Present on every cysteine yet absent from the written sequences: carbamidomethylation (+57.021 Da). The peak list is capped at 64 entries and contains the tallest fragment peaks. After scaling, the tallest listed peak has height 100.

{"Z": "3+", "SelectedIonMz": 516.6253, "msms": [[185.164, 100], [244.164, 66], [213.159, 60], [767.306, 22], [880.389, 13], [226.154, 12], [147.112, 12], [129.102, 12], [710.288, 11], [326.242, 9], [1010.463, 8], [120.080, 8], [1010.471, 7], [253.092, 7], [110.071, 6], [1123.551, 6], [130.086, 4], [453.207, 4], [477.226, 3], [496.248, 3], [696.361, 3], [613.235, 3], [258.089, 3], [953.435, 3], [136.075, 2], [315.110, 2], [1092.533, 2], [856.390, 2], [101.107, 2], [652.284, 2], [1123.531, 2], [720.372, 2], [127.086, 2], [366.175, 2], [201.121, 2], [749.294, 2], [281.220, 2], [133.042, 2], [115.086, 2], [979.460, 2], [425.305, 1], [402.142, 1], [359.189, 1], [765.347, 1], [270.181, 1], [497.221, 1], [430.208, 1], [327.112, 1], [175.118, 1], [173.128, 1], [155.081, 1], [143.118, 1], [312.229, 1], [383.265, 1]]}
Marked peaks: 101.107 imm(K), 110.071 imm(H), 129.102 y1-H2O, 130.086 y1-NH3, 133.042 imm(C(cam)), 147.112 y1, 226.154 y2-H2O, 244.164 y2, 270.181 internal VIG, 315.110 internal GPC, 326.242 b3, 359.189 y3, 366.175 internal IHD, 402.142 internal GPCS, 425.305 b4, 453.207 internal SIHD, 477.226 y8 2+, 496.248 y4, 497.221 y9-NH3 2+, 696.361 y6, 710.288 internal PCSIHD, 856.390 y7, 953.435 y8, 1010.471 y9, 1123.551 y10
Match: LLVVIGPCSIHDPK
Certainty: 0.95
Modifications: only the fixed ones
Formula: C70H118N18O19S
Calculated mass: 1546.8541 Da
Precursor error: -0.0 ppm
Explained intensity: 41%
Backbone bonds with an ion: 10 of 13
Protein: Phospho-2-dehydro-3-deoxyheptonate aldolase (DASC09_002700, A0AAV5QEU8)
Residues: 69-82

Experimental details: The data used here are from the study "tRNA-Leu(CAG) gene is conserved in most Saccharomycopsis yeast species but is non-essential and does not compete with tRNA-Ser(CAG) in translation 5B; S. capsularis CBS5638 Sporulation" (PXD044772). The analysed material came from Saccharomycopsis capsularis. Recorded for this sample: strain: CBS5638; material: cells; treatment: sporulation; time: 24 days; medium: YM agar. Protease used: trypsin. These spectra were measured on Q Exactive. Note that fragments of known charge are reported as if singly charged.